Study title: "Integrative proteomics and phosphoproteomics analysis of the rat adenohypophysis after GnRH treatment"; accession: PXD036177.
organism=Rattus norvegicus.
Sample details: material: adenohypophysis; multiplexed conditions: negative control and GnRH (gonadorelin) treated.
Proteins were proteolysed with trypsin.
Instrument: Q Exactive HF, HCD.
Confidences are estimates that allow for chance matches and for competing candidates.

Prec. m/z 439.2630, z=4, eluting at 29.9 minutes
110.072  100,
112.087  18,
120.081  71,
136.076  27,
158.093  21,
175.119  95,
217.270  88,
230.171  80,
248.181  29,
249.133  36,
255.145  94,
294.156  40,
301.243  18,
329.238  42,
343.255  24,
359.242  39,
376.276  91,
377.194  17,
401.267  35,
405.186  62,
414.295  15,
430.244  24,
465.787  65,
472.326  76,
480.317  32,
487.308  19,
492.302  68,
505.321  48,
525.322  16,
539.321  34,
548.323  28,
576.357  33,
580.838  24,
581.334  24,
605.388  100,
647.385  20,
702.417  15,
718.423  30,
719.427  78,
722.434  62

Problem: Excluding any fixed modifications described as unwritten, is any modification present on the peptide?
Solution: Yes. The peptide carries the following: a TMT 6/10/11-plex tag on the N-terminus, a TMT 6/10/11-plex tag on K2 and a TMT 6/10/11-plex tag on K9.

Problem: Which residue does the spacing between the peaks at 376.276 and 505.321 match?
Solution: The gap equals 129.045 and corresponds to glutamate (E), which has a residue mass of 129.043.

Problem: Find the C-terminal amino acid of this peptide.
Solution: The residue is lysine (K).

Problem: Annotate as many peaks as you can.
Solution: 376.276 = y1 +K[TMT6plex]; 505.321 = y2 +E; 576.357 = y3 +A; 329.238 = b1 +[TMT6plex]-V; 401.267 = b3^2 +K[TMT6plex]D; 465.787 = b4^2 +E; 539.321 = b5^2 +F; 487.308 = y2-H2O; 580.838 = b6-H2O^2; 581.334 = b6-NH3^2; 301.243 = a1; 120.081 = immonium F; 230.171 = intact tag

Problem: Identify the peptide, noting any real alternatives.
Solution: [TMT6plex]-VK[TMT6plex]DEFTAEK[TMT6plex] (prob. 0.99)

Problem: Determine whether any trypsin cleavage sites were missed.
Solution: The missed-cleavage count is 1, with no cut after K2.

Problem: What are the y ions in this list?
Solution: y1, y2 and y3.

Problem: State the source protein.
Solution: Microtubule-associated protein 2 (Map2, P15146), residues 928 to 936.